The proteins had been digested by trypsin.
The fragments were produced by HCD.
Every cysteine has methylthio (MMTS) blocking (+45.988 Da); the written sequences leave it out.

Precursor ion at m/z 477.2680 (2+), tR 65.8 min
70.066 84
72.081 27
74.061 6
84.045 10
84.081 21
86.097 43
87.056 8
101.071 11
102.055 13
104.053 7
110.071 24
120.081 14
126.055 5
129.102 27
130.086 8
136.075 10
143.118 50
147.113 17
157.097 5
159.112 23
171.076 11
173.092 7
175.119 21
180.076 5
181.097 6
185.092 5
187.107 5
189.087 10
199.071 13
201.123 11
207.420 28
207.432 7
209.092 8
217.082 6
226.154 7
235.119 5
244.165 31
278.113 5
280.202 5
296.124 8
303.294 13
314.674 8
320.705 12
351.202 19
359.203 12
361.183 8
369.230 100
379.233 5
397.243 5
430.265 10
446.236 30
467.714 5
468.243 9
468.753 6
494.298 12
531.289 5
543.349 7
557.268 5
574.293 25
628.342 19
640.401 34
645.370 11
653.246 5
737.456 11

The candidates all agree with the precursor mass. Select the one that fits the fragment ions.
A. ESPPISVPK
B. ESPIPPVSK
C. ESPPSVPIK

Select A (ESPPISVPK). Compare the matched b and y ions: 9 for A, 7 for B and 7 for C.

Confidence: firm, 99%
Fragment matches: 70.066 [Imm-P]; 72.081 [Imm-V]; 84.045 [Imm-E-H2O]; 84.081 [Imm-K-NH3]; 86.097 [Imm-L/I]; 102.055 [a1]; 129.102 [y1-H2O]; 130.086 [y1-NH3]; 147.113 [y1]; 157.097 [int SP-CO]; 159.112 [int SV-CO]; 185.092 [int SP]; 187.107 [int SV]; 189.087 [a2]; 199.071 [b2-H2O]; 201.123 [int IS]; 217.082 [b2]; 226.154 [y2-H2O]; 244.165 [y2]; 296.124 [b3-H2O]; 320.705 [y6++]; 369.230 [y7++]; 397.243 [int PISV]; 430.265 [y4]; 468.753 [precursor-NH3++]; 494.298 [int PPISV]; 543.349 [y5]; 640.401 [y6]; 737.456 [y7]